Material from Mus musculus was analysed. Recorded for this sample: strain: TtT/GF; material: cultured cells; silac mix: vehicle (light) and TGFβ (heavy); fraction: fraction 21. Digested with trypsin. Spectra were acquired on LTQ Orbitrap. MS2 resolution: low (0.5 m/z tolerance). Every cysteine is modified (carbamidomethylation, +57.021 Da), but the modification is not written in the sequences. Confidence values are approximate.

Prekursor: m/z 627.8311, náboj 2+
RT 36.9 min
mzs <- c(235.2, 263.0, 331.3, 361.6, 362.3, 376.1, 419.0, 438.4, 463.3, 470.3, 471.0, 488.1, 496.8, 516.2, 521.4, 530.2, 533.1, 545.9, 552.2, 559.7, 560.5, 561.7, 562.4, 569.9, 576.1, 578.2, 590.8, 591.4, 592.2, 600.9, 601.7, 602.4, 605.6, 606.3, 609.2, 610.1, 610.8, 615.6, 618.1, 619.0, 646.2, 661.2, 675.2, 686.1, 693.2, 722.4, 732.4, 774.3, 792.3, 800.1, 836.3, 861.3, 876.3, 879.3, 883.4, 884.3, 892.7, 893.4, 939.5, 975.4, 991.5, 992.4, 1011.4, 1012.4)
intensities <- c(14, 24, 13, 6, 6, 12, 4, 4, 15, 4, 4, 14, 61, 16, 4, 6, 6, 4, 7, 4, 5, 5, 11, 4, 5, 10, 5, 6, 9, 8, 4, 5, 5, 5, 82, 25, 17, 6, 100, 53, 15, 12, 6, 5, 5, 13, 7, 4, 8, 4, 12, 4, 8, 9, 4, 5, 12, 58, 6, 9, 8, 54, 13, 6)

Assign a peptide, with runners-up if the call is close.
VYVGNLGNNGNK[Label:13C(6)], 99%

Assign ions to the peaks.
* 235.2 = a(2)
* 263.0 = b(2)
* 361.6 = y(7)++
* 496.8 = y(10)++
* 516.2 = b(5)-NH3
* 533.1 = b(5)
* 552.2 = y(5)
* 578.2 = y(11)++
* 592.2 = y(6)-NH3
* 609.2 = y(6)
* 610.1 = y(6) isotope
* 646.2 = b(6)
* 722.4 = y(7)
* 836.3 = y(8)
* 876.3 = y(9)-NH3
* 893.4 = y(9)
* 975.4 = y(10)-NH3
* 992.4 = y(10)

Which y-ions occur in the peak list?
y5, y6, y7, y8, y9, y10 and y11.

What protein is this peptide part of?
Serine/arginine-rich splicing factor 3 (Srsf3, P84104), residues 12 to 23.